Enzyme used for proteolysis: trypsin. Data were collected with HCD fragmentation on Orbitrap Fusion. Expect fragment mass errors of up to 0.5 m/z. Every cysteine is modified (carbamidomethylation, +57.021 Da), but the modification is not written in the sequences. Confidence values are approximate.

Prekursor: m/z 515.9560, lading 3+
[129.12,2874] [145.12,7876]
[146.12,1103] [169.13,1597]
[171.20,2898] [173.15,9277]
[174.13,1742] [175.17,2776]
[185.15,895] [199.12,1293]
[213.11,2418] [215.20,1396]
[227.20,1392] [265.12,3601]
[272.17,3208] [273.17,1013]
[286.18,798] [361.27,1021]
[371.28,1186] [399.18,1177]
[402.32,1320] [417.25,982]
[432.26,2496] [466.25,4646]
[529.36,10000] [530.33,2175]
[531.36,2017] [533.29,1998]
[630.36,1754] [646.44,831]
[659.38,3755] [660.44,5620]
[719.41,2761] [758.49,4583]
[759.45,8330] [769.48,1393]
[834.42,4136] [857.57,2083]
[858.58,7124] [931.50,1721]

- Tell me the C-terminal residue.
  That is arginine (R).

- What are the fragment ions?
  y1 +R 175.17, y3 +VS 361.27, y4 +A 432.26, y5 +P 529.36, y5++ 265.12, y6 +T 630.36, b3 +LKE 371.28, b7 769.48, b4-H2O 466.25, y5 iso1 530.33

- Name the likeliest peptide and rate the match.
  LKEIVDAFTPAVSR
Confidence: high, 99%

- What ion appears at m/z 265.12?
  Ion: y5++. m/z: 265.12. Corresponds to the last 5 residues (PAVSR), charge 2+.

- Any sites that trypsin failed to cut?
  1, on the C-terminal side of K2.